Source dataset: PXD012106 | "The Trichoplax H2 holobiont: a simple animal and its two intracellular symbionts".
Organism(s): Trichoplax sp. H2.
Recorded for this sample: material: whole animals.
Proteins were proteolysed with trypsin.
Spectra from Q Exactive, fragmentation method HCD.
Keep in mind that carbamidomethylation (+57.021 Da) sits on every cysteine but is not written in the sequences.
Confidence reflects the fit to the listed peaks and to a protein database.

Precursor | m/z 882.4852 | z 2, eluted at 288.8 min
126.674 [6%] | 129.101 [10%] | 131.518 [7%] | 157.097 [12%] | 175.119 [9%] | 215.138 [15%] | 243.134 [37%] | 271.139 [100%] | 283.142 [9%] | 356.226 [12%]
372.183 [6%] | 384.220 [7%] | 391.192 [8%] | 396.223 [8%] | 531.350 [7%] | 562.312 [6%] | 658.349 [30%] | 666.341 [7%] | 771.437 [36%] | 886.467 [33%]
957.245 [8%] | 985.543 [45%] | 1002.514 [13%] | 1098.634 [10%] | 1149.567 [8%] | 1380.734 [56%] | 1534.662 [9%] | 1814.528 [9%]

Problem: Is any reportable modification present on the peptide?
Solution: The answer is no.

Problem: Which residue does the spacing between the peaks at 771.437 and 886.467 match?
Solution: Observed difference: 115.030. Matching residue: aspartate (D). Residue mass: 115.027.

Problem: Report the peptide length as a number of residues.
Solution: Length: 17 residues.

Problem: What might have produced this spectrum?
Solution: GVNLPNAIVDLPAVSER (0.99)

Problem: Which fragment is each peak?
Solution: 271.139 b3+, 1380.734 y13+, 985.543 y9+, 771.437 y7+, 886.467 y8+, 658.349 y6+, 157.097 b2+, 356.226 a4+, 129.101 a2+, 1098.634 y10+, 175.119 y1+, 391.192 y3+, 396.223 int LPNA, 384.220 b4+

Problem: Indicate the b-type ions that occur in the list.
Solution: b2, b3 and b4.

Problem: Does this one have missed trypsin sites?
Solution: None present.

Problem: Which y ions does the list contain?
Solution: y1, y3, y6, y7, y8, y9, y10 and y13.